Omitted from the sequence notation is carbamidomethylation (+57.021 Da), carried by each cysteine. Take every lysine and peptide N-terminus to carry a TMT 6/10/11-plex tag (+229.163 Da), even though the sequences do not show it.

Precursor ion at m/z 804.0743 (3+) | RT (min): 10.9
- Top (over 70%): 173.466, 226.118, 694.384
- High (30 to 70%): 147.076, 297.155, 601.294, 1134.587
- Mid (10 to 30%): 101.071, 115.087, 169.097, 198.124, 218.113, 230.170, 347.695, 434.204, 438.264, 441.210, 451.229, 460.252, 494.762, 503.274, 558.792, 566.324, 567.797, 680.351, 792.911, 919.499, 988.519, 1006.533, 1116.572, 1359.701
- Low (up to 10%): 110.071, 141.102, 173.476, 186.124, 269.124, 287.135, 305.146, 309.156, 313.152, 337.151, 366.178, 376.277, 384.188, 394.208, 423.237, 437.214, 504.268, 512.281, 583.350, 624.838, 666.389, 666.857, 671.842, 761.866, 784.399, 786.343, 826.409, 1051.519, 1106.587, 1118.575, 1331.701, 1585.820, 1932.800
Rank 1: AHQQPQSQPQPQPQPAQSAQ, 99%
Calculated mass: 2409.1988 Da | Precursor mass error: +0.9 ppm | Bonds covered: 12 of 19 | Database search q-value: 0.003 | Organism: Chaetomium thermophilum
Peak annotations: 101.071 -> imm Q, 110.071 -> imm H, 141.102 -> internal PA-CO, 147.076 -> y1, 169.097 -> internal PA, 198.124 -> internal QP-CO, 218.113 -> y2, 226.118 -> internal QP, 230.170 -> tag ion, 287.135 -> y3-H2O, 297.155 -> internal QPA, 305.146 -> y3, 313.152 -> internal PQS, 347.695 -> b4++, 384.188 -> internal PAQS, 394.208 -> internal PQPA, 438.264 -> b2, 441.210 -> internal QPQS, 451.229 -> internal QPQP, 460.252 -> b6++, 494.762 -> b7-H2O++, 558.792 -> b8-H2O++, 566.324 -> b3, 567.797 -> b8++, 601.294 -> y6, 666.389 -> a4, 671.842 -> b10-NH3++, 680.351 -> b10++, 694.384 -> b4, 784.399 -> b12-NH3++, 792.911 -> b12++, 826.409 -> y8, 919.499 -> b6, 988.519 -> b7-H2O, 1006.533 -> b7, 1051.519 -> y10, 1106.587 -> a8, 1116.572 -> b8-H2O, 1134.587 -> b8, 1331.701 -> a10, 1359.701 -> b10

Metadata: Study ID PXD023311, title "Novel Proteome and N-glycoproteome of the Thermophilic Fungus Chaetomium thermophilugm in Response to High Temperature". Source organism: Thermochaetoides thermophila. Sample details: strain: CGMCC 3.17990; material: mycelium; medium: CCM medium; time: 3 days growth; temperature: 30, 50 and 55 °C mixed in one TMT set; fraction: 1. Proteolytic enzyme: trypsin. Acquired on Q Exactive Plus with HCD.